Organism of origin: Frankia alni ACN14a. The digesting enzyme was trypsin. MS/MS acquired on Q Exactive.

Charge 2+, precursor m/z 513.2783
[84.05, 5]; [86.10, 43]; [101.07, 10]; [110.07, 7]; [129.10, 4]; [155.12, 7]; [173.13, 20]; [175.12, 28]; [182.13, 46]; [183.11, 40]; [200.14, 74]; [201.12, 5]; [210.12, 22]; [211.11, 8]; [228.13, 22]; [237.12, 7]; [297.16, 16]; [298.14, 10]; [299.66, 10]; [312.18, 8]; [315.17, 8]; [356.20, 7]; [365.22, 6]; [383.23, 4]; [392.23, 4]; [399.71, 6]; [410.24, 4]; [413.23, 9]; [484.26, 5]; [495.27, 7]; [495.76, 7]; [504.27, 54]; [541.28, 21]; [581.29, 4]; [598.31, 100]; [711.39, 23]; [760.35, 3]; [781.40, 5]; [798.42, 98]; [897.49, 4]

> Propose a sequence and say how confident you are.
* QVSLGGATHR - 99%

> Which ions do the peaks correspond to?
598.31 → y6
798.42 → y8
200.14 → a2
504.27 → precursor-H2O++
86.10 → L/I immonium
183.11 → internal SL-H2O
175.12 → y1
711.39 → y7
228.13 → b2
210.12 → b2-H2O
541.28 → y5
173.13 → internal SL-CO
297.16 → b3-H2O
299.66 → y6++
101.07 → a1
298.14 → b3-NH3
413.23 → y3
211.11 → b2-NH3
315.17 → b3
312.18 → y2
356.20 → y7++
110.07 → H immonium
399.71 → y8++
781.40 → y8-NH3
84.05 → Q-NH3 immonium
484.26 → y4
201.12 → internal SL
897.49 → y9
410.24 → b4-H2O

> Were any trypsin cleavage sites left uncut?
None were missed.

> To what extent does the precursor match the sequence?
The calculated m/z is 513.2780, so the error is +0.6 ppm.

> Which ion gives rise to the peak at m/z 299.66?
mz=299.66; ion=y6++; description=the last 6 residues (GGATHR), charge 2+

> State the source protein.
Probable transcriptional regulatory protein (FRAAL2159, Q0RNS8), residues 141 to 150.